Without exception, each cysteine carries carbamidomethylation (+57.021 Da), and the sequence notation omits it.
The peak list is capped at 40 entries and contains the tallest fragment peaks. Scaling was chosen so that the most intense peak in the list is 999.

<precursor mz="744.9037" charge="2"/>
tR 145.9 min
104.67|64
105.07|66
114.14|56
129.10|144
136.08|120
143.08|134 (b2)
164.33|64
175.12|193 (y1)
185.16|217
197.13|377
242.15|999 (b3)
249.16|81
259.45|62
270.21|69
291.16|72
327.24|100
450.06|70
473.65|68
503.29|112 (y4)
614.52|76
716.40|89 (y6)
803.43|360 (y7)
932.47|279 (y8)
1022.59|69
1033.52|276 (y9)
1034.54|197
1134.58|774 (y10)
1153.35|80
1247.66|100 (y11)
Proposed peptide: AAVITTESNVTNLR - firm, 99%
PTMs: none; Bonds covered: 9 of 13; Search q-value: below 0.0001; Protein: RAVE complex protein Rav1 C-terminal domain-containing protein (TRIADDRAFT_54433, B3RS08); Residues the ladder does not order: N9-V10, T11-L13

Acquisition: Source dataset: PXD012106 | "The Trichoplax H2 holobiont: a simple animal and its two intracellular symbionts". Derived from Trichoplax sp. H2. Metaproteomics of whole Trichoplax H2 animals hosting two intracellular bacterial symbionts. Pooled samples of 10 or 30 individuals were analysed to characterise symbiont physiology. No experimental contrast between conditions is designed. Conditions of this sample: material: whole animals. Protease used: trypsin. The mass spectrometer used was Q Exactive, with HCD as the fragmentation method.